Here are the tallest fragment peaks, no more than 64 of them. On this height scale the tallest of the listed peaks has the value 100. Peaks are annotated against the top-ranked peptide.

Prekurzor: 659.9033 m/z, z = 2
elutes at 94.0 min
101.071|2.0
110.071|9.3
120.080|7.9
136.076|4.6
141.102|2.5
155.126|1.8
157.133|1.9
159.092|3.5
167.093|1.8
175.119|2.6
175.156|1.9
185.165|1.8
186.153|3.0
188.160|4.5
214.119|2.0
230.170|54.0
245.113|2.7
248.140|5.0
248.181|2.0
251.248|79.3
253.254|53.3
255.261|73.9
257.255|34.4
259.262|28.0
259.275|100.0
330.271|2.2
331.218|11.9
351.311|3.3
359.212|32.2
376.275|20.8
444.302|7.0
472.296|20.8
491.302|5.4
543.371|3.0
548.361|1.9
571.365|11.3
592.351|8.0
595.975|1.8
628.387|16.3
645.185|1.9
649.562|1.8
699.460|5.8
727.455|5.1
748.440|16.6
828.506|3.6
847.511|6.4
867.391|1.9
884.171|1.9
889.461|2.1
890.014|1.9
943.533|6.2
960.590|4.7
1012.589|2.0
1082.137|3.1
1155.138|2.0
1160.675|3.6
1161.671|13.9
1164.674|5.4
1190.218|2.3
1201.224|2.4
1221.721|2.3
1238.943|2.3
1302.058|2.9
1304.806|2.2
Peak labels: 230.17: tag ion; 359.21: b1; 376.28: y1; 472.30: b2; 748.44: y5; 628.39: b4; 331.22: a1; 571.37: b3; 592.35: y3; 444.30: a2; 847.51: y6; 943.53: b7; 699.46: a5; 491.30: y2; 727.46: b5; 960.59: y7; 828.51: b6; 543.37: a3
Suggested sequence: [TMT6plex]-ELVGVTDK[TMT6plex] (prob. 99%)
Molecular formula: C53[13C]8H105N11[15N]2O18
Calculated mass: 1317.7910 Da
Precursor mass error: +0.8 ppm
Bond coverage: 7 of 7
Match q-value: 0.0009
Protein's organism: Mytilus galloprovincialis
Measured neutral mass: 1317.792 Da
Residues the ladder does not order: none

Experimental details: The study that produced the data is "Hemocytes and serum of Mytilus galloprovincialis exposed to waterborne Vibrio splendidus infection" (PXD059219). The specimen is from Mytilus galloprovincialis. Protein cleavage by trypsin. For these measurements the instrument was LTQ Orbitrap Elite.